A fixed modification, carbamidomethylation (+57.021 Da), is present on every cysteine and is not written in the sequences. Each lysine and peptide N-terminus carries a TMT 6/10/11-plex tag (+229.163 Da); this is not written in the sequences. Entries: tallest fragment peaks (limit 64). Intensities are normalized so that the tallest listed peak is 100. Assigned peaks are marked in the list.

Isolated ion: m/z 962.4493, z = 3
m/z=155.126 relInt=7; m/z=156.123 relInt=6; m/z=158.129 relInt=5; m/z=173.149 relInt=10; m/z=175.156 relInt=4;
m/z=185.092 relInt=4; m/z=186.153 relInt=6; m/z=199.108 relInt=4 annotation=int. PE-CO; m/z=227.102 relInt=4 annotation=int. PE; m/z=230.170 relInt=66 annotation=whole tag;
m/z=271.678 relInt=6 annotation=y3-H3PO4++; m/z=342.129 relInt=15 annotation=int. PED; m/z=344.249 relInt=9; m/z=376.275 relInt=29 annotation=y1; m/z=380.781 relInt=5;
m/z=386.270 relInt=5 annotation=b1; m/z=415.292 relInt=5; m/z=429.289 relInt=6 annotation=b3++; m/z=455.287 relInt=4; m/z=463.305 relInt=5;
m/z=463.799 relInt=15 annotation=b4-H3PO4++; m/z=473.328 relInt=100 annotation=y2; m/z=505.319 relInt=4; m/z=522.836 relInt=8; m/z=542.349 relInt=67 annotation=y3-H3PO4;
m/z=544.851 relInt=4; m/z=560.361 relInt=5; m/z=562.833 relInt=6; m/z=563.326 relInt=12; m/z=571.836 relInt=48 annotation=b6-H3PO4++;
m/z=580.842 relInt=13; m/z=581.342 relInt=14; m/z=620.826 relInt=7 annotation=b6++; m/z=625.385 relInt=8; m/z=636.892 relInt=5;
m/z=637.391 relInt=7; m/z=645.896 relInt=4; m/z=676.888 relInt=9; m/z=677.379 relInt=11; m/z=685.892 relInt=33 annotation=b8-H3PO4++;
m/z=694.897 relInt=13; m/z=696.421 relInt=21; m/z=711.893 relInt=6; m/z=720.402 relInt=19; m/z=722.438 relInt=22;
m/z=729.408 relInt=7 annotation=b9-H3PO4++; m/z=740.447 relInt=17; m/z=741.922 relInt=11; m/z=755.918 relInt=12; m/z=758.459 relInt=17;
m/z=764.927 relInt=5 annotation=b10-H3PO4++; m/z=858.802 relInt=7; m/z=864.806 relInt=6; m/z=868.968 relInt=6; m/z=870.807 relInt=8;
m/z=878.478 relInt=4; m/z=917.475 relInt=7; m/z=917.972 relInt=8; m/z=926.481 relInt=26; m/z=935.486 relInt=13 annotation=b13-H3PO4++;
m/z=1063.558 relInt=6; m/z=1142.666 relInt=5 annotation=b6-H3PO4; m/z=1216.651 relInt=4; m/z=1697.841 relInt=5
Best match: RKNS(ph)TDLDSAPEDPT(ph)S(ph)PK (0.90)
Mods: phosphorylation on S4, phosphorylation on T15 and phosphorylation on S16 | Molecular formula: C104[13C]12H195N27[15N]3O48P3 | Theoretical neutral mass: 2884.3267 Da | Error: -0.2 ppm | Matched intensity: 52% | Source protein: Protein capicua homolog (CIC, Q96RK0) | Taxon: Homo sapiens | Observed mass: 2884.326 Da | Order not fixed by the main ion series: K2-N3, S4-D6, L7-S16

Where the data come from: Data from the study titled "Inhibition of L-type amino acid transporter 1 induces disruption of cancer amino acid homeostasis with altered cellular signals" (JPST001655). Biological source: Homo sapiens. The sample: material: biliary tract cancer cells; strain: KKU-100; time: 15 min; extract: Fe(III)-IMAC phosphopeptide enrichment. Enzyme used for proteolysis: trypsin. Spectra from Q Exactive.